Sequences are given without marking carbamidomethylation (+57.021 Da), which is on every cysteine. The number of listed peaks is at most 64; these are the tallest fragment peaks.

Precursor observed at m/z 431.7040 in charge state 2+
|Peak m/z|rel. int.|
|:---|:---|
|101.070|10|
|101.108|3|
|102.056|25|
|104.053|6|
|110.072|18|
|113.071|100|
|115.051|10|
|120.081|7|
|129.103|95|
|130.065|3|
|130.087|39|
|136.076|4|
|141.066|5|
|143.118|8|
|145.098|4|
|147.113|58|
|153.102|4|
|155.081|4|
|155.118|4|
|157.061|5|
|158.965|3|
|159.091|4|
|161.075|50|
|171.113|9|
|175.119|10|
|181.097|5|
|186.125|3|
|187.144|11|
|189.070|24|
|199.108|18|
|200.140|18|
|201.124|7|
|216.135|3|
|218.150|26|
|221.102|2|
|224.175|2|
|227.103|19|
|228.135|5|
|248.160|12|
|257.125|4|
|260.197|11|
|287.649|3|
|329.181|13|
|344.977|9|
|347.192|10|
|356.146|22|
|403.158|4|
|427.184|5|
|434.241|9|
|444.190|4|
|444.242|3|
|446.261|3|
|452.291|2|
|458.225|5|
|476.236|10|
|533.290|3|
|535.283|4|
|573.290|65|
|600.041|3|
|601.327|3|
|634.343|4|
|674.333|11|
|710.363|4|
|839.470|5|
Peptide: GMTPEEAK
Confidence: 0.99
Modifications: none
Elemental formula: C35H59N9O14S
Theoretical neutral mass: 861.3902 Da
Error: +3.7 ppm
Intensity explained: 57%
Backbone bonds with an ion: 6 of 7
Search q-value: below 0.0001
Neutral mass: 861.393 Da
Assignments:
ion	m/z
K immonium	101.11
E immonium	102.06
M immonium	104.05
y1-H2O+	129.10
y1-NH3+	130.09
y1+	147.11
a2+	161.08
b2+	189.07
y2-H2O+	200.14
y2-NH3+	201.12
y2+	218.15
y3-H2O+	329.18
y3+	347.19
internal-PEE	356.15
internal-PEEA	427.18
y4-H2O+	458.23
y4+	476.24
y5+	573.29
y6+	674.33

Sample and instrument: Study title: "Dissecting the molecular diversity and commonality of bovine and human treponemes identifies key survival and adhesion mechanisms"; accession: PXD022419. Experimental condition: material: cell pellet. Protease used: trypsin. Which instrument? Q Exactive.